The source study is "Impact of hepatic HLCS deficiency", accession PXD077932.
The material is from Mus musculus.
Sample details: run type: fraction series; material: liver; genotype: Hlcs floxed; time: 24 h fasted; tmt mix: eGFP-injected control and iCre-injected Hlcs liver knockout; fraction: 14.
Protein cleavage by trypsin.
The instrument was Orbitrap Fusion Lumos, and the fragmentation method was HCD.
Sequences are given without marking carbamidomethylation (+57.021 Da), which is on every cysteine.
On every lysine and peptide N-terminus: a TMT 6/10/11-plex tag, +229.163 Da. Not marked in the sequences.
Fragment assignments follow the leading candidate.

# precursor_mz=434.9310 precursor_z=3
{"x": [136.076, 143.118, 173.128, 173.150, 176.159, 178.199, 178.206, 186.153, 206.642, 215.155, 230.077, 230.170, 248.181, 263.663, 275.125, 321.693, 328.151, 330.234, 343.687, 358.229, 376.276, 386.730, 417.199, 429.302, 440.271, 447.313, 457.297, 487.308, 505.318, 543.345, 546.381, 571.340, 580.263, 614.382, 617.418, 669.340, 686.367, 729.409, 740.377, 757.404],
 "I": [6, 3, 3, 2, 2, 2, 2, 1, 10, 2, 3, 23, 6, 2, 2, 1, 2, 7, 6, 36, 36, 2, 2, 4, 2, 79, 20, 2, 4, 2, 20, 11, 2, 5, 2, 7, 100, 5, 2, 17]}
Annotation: 376.28: y1; 447.31: y2; 546.38: y3; 617.42: y4; 358.23: b1; 457.30: b2; 571.34: b3; 686.37: b4; 757.40: b5; 440.27: b2-17; 669.34: b4-17; 740.38: b5-17; 330.23: a1; 429.30: a2; 543.35: a3; 729.41: a5; 230.08: internal ND; 230.17: whole tag
Rank 1: QVNDAVAK
P(correct): 99%
PTMs: only the fixed ones; Formula: C51[13C]8H101N13[15N]2O17; Theoretical neutral mass: 1301.7709 Da; Share of listed intensity explained: 85%; Cleavages seen: 7 of 7; Source protein: Succinate-semialdehyde dehydrogenase, mitochondrial (Aldh5a1, Q8BWF0); Taxon: Mus musculus; Measured neutral mass: 1301.771 Da; Order taken from the database: none